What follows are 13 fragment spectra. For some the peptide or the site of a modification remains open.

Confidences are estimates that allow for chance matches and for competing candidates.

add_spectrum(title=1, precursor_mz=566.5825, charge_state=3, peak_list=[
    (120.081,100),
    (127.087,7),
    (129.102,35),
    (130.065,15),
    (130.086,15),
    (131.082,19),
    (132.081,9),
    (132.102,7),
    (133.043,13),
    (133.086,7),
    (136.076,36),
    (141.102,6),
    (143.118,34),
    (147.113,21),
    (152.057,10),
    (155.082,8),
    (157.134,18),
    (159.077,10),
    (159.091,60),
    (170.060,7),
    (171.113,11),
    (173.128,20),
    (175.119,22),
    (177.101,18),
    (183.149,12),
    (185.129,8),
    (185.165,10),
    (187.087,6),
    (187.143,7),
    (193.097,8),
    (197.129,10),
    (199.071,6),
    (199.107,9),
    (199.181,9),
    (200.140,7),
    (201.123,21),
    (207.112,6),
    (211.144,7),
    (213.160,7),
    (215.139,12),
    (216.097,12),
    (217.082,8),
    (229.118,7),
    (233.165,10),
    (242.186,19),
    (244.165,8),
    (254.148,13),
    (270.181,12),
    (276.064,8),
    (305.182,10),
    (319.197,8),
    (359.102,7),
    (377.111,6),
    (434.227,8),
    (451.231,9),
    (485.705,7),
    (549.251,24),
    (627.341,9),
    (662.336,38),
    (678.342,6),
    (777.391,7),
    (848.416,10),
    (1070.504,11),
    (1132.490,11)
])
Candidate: SAC[Carbamidomethyl]DTVDTWLDDTAK
Est. probability: 0.99
Backbone bonds with an ion: 7 of 14 | Protein match: Cytoplasmic dynein 1 heavy chain 1 (Dync1h1, Q9JHU4) | Order taken from the database: S1-A2, C3-T8, T13-A14
Annotated peaks:
129.10  y1-H2O
130.09  y1-NH3
131.08  a2
133.04  imm(C(cam))
147.11  y1
159.08  b2
159.09  imm(W)
200.14  y2-H2O
201.12  y2-NH3
319.20  y3
359.10  int C[Carbamidomethyl]DT-H2O
377.11  int C[Carbamidomethyl]DT
434.23  y4
549.25  y5
662.34  y6
848.42  y7

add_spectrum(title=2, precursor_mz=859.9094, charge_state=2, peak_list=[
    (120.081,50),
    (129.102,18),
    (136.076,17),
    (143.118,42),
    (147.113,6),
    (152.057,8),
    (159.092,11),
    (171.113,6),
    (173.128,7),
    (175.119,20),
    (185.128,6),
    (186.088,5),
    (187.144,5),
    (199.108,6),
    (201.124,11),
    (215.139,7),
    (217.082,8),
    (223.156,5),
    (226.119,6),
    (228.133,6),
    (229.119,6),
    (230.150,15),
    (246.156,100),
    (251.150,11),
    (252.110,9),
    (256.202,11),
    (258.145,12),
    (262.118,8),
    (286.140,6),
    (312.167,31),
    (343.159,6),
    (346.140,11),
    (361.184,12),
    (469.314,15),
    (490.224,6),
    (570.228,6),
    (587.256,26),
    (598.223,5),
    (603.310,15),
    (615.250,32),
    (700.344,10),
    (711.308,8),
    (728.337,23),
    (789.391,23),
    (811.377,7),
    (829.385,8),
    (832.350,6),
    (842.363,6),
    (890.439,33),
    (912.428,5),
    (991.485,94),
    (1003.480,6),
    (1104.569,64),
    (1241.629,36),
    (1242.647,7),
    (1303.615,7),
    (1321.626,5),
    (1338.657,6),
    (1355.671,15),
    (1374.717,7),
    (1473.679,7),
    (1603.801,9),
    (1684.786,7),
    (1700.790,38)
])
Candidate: DTFNHLTTWLEDAR
Est. probability: 0.99
Backbone bonds with an ion: 13 of 13 | Protein match: Ras-related protein Rab-2A (Rab2a, P53994) | Order taken from the database: none
Annotated peaks:
120.08  imm(F)
159.09  imm(W)
175.12  y1
187.14  int LT-CO
215.14  int LT
217.08  b2
223.16  int HL-CO
246.16  y2
251.15  int HL
252.11  int NH
262.12  int FN
346.14  b3-H2O
361.18  y3
490.22  y4
587.26  a5
598.22  b5-NH3
603.31  y5
615.25  b5
700.34  a6
711.31  b6-NH3
728.34  b6
789.39  y6
811.38  b7-H2O
829.39  b7
890.44  y7
912.43  b8-H2O
991.49  y8
1104.57  y9
1241.63  y10
1355.67  y11
1603.80  y13

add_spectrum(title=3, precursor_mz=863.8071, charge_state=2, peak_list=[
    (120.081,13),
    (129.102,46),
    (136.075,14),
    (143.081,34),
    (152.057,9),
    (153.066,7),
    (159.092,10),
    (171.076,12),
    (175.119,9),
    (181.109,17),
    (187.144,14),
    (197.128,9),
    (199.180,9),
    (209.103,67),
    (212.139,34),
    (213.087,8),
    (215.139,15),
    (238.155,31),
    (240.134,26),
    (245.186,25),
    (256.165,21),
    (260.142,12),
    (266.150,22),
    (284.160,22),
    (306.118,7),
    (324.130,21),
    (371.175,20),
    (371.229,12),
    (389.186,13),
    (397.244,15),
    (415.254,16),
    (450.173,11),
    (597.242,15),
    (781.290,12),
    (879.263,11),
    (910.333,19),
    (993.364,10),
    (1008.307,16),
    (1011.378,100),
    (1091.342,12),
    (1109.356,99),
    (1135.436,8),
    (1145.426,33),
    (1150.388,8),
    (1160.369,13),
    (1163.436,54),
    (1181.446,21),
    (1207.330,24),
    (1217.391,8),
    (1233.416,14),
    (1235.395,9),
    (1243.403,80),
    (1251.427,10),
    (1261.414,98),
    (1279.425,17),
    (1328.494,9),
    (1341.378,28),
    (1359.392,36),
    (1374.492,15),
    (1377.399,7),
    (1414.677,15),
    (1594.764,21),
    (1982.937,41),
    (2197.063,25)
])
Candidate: no peptide assigned

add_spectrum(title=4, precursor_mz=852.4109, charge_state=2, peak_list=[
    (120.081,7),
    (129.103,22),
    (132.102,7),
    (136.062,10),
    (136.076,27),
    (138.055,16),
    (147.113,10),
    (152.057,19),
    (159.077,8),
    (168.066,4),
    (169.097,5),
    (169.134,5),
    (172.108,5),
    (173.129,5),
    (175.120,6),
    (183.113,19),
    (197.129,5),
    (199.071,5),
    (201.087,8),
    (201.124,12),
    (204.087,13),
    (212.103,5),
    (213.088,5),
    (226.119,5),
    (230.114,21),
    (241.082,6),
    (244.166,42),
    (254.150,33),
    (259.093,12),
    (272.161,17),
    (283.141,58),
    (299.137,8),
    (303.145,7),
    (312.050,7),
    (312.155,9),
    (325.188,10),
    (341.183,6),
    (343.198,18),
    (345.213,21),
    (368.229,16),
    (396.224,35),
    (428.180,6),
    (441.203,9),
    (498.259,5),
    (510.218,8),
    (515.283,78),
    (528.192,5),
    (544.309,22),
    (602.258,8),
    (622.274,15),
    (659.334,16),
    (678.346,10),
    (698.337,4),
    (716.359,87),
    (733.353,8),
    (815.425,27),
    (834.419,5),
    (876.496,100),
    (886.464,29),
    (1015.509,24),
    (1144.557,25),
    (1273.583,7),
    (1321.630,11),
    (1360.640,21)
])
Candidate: none found

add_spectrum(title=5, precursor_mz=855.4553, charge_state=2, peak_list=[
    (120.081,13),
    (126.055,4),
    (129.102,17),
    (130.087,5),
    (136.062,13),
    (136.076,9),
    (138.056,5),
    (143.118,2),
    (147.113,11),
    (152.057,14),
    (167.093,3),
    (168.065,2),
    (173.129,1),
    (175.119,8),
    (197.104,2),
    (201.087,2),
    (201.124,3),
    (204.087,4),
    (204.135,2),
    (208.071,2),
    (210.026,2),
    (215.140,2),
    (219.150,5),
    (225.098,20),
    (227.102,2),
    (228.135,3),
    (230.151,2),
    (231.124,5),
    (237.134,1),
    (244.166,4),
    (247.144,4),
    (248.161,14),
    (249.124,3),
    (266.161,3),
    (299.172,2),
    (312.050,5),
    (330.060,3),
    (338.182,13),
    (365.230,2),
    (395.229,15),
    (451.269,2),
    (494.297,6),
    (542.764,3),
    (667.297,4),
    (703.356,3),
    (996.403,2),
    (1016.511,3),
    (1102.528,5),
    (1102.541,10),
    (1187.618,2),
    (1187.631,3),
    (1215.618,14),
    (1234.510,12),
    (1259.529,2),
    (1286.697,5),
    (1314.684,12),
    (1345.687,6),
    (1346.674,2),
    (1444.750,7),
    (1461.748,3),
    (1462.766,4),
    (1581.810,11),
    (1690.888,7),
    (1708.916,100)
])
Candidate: VFEGNRPTNSIVFTK isolated at M+1
Est. probability: 0.90
Backbone bonds with an ion: 7 of 14 | Order taken from the database: V1-F2, E3-R6, P7-S10
Annotated peaks:
120.08  imm(F)
129.10  y1-H2O
130.09  y1-NH3
147.11  y1
219.15  a2
230.15  y2-H2O
247.14  b2
248.16  y2
395.23  y3
494.30  y4
542.76  b10-H2O++
703.36  b6
1102.53  b10
1187.62  a11
1215.62  b11
1314.68  b12
1461.75  b13
1462.77  y13

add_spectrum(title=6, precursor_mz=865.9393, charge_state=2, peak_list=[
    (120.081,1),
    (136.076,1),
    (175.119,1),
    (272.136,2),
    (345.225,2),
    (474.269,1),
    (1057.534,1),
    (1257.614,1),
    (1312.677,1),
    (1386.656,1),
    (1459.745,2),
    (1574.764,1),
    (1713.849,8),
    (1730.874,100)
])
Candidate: RDFPEEVAIAEELGR
Est. probability: 0.90
Backbone bonds with an ion: 7 of 14 | Protein match: Pro-glucagon (Gcg, P55095) | Order taken from the database: P4-I9, A10-E11, L13-G14
Annotated peaks:
120.08  imm(F)
175.12  y1
272.14  b2
345.23  y3
474.27  y4
1057.53  b9
1257.61  b11
1312.68  y12
1386.66  b12
1459.75  y13
1574.76  y14
1730.87  parent

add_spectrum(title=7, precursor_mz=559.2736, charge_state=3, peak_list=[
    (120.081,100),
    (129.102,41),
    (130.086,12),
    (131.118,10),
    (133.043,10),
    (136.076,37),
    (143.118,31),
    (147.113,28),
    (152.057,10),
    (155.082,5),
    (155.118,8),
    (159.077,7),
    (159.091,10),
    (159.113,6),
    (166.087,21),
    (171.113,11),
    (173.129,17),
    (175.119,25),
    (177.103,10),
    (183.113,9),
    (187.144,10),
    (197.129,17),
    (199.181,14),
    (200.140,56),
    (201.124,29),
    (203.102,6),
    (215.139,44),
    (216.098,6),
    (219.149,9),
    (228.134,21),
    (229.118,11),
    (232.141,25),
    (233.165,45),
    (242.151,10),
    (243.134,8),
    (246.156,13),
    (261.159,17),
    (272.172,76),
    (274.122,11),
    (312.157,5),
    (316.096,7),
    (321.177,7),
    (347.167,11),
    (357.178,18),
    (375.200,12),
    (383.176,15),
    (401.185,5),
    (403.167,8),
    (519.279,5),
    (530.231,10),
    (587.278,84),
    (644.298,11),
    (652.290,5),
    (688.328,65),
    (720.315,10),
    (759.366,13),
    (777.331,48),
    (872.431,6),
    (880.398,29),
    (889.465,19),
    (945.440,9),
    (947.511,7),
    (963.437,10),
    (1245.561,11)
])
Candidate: IFINNEWHDSVSSK
Est. probability: 0.80
Annotated peaks:
120.08  imm(F)
129.10  y1-H2O
130.09  y1-NH3
147.11  y1
159.09  imm(W)
233.17  a2
261.16  b2
321.18  y3
759.37  y7
945.44  y8

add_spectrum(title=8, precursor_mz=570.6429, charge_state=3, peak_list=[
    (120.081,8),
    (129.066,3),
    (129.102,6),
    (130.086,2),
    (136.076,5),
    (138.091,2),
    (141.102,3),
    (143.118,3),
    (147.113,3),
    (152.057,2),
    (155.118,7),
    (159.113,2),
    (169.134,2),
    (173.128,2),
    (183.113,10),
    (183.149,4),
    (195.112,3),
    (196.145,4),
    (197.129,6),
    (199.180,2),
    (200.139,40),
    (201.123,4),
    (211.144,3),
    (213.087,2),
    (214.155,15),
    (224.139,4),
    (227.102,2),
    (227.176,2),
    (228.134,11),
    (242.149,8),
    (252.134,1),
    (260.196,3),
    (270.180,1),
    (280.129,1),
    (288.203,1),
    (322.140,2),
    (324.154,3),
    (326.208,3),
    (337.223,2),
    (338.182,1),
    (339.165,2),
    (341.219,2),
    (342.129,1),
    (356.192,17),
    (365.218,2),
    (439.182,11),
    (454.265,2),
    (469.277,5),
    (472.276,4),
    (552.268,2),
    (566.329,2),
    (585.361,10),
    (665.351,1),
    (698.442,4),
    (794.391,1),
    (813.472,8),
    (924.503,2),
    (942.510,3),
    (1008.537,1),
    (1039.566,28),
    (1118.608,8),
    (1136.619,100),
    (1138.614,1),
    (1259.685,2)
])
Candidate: unknown

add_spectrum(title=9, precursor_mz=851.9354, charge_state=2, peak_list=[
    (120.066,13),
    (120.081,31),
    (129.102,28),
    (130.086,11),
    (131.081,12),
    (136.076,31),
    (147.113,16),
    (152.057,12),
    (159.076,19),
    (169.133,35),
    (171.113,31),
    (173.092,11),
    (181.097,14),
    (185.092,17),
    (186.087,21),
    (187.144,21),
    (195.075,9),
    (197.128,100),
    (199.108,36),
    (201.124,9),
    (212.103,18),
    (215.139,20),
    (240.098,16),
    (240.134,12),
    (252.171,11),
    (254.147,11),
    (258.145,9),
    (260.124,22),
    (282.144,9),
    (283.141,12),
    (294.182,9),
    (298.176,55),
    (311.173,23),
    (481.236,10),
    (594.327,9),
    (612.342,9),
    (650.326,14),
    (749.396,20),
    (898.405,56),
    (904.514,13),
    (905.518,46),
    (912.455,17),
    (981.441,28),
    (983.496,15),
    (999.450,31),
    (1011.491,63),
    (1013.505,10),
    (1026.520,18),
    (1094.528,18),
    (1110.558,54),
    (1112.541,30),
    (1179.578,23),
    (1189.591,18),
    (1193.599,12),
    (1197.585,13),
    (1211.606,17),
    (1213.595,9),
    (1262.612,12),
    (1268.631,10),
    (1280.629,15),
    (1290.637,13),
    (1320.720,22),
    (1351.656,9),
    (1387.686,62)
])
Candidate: not identified

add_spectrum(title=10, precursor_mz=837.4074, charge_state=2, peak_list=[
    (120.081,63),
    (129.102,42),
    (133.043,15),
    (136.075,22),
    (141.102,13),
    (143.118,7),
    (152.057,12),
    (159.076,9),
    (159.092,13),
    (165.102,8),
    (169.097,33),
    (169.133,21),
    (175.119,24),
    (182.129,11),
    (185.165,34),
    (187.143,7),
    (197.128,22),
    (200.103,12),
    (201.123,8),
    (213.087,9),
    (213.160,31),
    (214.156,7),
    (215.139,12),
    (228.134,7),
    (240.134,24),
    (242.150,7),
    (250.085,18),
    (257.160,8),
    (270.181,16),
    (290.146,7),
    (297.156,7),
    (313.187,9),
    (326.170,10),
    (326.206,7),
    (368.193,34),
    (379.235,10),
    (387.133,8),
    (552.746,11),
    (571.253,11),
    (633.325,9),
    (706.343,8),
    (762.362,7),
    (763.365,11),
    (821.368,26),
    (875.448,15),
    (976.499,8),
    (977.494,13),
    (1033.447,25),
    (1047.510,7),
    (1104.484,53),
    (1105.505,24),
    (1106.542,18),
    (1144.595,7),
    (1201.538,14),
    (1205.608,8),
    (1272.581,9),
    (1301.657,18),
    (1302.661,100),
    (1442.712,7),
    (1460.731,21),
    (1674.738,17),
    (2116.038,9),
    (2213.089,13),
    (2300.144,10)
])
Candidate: unassigned

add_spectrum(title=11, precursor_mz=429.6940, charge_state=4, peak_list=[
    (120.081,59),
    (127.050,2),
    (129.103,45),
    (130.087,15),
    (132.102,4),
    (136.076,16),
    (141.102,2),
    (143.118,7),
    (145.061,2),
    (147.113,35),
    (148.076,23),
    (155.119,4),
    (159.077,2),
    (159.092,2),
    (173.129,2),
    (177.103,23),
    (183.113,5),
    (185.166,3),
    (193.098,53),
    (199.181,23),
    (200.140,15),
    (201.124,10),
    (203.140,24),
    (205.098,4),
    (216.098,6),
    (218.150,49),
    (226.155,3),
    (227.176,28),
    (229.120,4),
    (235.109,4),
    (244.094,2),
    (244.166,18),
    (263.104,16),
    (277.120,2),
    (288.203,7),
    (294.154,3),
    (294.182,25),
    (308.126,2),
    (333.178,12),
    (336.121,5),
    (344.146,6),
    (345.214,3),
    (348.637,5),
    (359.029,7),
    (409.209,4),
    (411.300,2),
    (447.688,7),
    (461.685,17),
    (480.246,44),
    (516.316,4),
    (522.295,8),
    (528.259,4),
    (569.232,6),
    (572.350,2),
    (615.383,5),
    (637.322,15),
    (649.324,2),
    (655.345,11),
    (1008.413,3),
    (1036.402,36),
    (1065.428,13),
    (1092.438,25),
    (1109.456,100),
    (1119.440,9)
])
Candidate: DM[Oxidation]YVPNPSC[Carbamidomethyl]RDFAK
Est. probability: 0.50
Annotated peaks:
120.08  imm(F)
129.10  y1-H2O
130.09  y1-NH3
136.08  imm(Y)
147.11  y1
183.11  y3++
200.14  y2-H2O
201.12  y2-NH3
218.15  y2
480.25  y4

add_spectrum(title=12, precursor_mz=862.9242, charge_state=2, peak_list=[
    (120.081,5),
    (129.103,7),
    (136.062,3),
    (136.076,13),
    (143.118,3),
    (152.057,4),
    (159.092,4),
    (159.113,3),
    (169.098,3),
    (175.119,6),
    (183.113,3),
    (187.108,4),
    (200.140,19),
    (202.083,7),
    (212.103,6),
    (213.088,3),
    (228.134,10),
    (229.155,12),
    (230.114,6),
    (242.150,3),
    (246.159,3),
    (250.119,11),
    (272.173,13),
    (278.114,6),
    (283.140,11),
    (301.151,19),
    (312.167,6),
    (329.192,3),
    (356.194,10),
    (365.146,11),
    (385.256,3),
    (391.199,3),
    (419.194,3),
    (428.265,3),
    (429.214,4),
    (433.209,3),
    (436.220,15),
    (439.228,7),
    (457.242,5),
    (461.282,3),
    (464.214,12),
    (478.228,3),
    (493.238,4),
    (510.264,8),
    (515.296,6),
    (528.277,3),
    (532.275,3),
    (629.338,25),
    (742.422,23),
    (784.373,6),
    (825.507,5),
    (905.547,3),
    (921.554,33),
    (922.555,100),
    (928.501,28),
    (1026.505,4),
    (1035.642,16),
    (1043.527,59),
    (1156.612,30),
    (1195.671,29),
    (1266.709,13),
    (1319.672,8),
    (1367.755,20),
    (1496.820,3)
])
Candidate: unassigned

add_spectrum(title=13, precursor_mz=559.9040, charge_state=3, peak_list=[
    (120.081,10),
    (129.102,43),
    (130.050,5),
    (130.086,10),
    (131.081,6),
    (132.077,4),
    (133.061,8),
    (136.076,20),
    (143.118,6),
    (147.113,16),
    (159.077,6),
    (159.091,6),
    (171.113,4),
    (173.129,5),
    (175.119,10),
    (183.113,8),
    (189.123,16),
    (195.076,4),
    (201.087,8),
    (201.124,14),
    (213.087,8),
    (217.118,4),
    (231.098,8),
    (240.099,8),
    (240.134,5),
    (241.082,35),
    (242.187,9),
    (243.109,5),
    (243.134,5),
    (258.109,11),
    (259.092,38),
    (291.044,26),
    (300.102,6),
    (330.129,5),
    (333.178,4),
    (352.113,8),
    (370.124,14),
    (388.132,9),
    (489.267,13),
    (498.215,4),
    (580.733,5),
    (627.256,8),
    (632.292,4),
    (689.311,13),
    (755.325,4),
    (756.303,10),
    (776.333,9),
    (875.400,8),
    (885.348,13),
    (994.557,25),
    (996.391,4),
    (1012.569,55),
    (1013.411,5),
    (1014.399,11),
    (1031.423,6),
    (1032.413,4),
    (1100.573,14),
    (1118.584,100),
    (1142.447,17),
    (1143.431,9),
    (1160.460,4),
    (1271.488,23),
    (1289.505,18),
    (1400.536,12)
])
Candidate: none found

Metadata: Organism(s): Mus musculus. The study asks how deficiency of insulin-degrading enzyme (IDE) affects protein homeostasis and the unfolded protein response in pancreatic beta cells. Islets from three IDE knockout and three wild-type non-obese diabetic (NOD) mice were compared by label-free proteomics, each sample injected three times. The protease used was trypsin. What were the spectra measured on? timsTOF. Fragments with a clear isotope pattern were recalculated as singly charged ions.